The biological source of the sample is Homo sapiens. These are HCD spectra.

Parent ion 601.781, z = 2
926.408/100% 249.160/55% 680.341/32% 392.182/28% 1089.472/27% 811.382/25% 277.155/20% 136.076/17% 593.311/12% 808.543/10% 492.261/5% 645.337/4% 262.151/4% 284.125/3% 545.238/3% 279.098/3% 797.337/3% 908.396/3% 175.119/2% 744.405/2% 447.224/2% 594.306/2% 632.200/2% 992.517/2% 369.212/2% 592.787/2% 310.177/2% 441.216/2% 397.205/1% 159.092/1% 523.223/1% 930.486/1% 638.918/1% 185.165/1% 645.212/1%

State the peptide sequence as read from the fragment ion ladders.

A neutral mass of 1201.547 Da follows from the precursor at m/z 601.781 with charge 2+.

y series, C-terminal end first, starting from the mass of water plus a proton (19.018):
y1 175.119: +156.101 = R
y2 262.151: +87.032 = S
y4 492.261: +230.110 = a mass that would fit E + T, or M + V
y5 593.311: +101.050 = T
y6 680.341: +87.030 = S
y7 811.382: +131.041 = M
y8 926.408: +115.026 = D
y9 1089.472: +163.064 = Y
Final y -> MH+: 113.08 = L/I

Here is the b series, read from the N-terminus and starting from a proton (1.007):
b2 277.155: +276.148 = a mass that would fit L/I + Y
b3 392.182: +115.027 = D
b4 523.223: +131.041 = M

Result: LYDMST[230.110 Da]SR, incomplete where a mass is shown. Any L could be I.

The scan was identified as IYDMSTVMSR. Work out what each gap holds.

230.110 = VM (calculated 230.109)
Whole peptide: calculated 1201.547 Da, measured 1201.547.

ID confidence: 99%
Fragment matches: 136.076 (imm. Y), 175.119 (y1), 249.160 (a2), 262.151 (y2), 277.155 (b2), 279.098 (internal YD), 392.182 (b3), 492.261 (y4), 523.223 (b4), 545.238 (y9 2+), 593.311 (y5), 680.341 (y6), 811.382 (y7), 908.396 (y8-H2O), 926.408 (y8), 1089.472 (y9)